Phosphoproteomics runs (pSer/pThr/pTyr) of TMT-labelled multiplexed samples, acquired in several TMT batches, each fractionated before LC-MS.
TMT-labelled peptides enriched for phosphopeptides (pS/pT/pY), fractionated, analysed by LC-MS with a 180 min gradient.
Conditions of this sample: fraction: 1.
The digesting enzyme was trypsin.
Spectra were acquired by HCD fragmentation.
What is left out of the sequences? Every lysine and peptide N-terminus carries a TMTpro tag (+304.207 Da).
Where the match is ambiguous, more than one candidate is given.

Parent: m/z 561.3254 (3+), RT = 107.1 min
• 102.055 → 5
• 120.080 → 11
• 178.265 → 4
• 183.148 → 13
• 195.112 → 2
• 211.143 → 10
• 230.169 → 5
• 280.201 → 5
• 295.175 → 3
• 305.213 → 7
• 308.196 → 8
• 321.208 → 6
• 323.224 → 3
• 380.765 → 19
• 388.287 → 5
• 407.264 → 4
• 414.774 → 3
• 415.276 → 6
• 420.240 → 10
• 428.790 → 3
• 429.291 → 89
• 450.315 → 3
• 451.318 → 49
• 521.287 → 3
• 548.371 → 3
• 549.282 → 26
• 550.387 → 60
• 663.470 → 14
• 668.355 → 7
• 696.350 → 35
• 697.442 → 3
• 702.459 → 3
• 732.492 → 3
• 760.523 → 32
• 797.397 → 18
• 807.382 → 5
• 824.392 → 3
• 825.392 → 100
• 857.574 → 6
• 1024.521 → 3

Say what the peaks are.
102.055 = imm(E), 120.080 = imm(F), 183.148 = internal-PI-CO, 195.112 = internal-PP, 211.143 = internal-PI, 305.213 = cleaved tag, 308.196 = internal-PPI, 380.765 = y4^2+, 407.264 = internal-PPIV, 420.240 = b1, 429.291 = y5^2+, 451.318 = y1, 521.287 = a2, 549.282 = b2, 550.387 = y2, 663.470 = y3, 668.355 = a3, 696.350 = b3, 760.523 = y4, 797.397 = a4, 807.382 = b4-H2O, 825.392 = b4, 857.574 = y5

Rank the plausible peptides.
DEFEPPIVK (very strong)

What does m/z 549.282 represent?
m/z 549.282 = b2; the first 2 residues (DE), charge 1+.

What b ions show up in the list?
b1, b2, b3 and b4.

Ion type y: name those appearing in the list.
y1, y2, y3, y4 and y5.